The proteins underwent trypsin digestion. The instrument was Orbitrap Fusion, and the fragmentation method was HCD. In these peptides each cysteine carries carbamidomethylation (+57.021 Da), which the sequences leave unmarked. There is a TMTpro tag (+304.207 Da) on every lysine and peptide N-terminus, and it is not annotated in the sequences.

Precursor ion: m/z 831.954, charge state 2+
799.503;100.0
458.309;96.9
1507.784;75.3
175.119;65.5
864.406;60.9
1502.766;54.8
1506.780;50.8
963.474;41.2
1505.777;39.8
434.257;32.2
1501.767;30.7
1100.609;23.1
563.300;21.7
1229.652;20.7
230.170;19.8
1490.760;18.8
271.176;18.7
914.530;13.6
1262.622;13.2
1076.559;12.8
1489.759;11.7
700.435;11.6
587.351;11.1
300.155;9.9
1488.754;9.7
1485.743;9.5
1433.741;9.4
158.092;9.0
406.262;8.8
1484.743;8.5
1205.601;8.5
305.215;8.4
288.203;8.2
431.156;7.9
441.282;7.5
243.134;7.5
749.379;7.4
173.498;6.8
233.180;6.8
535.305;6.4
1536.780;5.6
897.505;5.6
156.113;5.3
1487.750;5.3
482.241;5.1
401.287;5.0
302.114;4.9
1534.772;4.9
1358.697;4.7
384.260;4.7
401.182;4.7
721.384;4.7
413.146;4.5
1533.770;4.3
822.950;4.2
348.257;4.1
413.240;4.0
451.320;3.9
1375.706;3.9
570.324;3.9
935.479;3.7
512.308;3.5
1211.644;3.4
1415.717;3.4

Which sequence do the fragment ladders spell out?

The precursor, m/z 831.954 with charge state 2+, has neutral mass 1661.893 Da.

The y series is read from the C-terminus and starts from water plus a proton (19.018):
y1 175.119: +156.101 = R
y2 288.203: +113.084 = L/I
y3 401.287: +113.084 = L/I
y4 458.309: +57.022 = G
y5 587.351: +129.042 = E
y6 700.435: +113.084 = L/I
y7 799.503: +99.068 = V
y8 914.530: +115.027 = D
y9 1100.609: +186.079 = W
y10 1229.652: +129.043 = E
From the final y ion to the whole peptide (MH+): 433.25 = E with the terminal +304.21

Starting from a proton (1.007), the b series reads from the N-terminus:
b1 434.257: +433.250 = E with the terminal +304.21
b2 563.300: +129.043 = E
b3 749.379: +186.079 = W
b4 864.406: +115.027 = D
b5 963.474: +99.068 = V
b6 1076.559: +113.085 = L/I
b7 1205.601: +129.042 = E
b8 1262.622: +57.021 = G
b9 1375.706: +113.084 = L/I
Last b ion to MH+ minus water: 269.18 = perhaps L/I + R (order unknown)

The peptide assignment is EEWDVIEGLIR, for which the calculated mass is 1661.895 Da. The masses do not tell L from I, so that choice is not read from the ladders.

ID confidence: 0.99
Labelled peaks: 158.092 [y1-17], 175.119 [y1], 243.134 [internal IE], 271.176 [y2-17], 288.203 [y2], 300.155 [internal IEG], 302.114 [internal WD], 305.215 [cleaved tag], 384.260 [y3-17], 401.182 [internal WDV], 401.287 [y3], 406.262 [a1], 413.146 [internal EWD-18], 413.240 [internal IEGL], 431.156 [internal EWD], 434.257 [b1], 441.282 [y4-17], 458.309 [y4], 535.305 [a2], 563.300 [b2], 570.324 [y5-17], 587.351 [y5], 700.435 [y6], 721.384 [a3], 749.379 [b3], 799.503 [y7], 822.950 [precursor-18^2+], 864.406 [b4], 897.505 [y8-17], 914.530 [y8], 935.479 [a5], 963.474 [b5], 1076.559 [b6], 1100.609 [y9], 1205.601 [b7], 1211.644 [y10-18], 1229.652 [y10], 1262.622 [b8], 1375.706 [b9]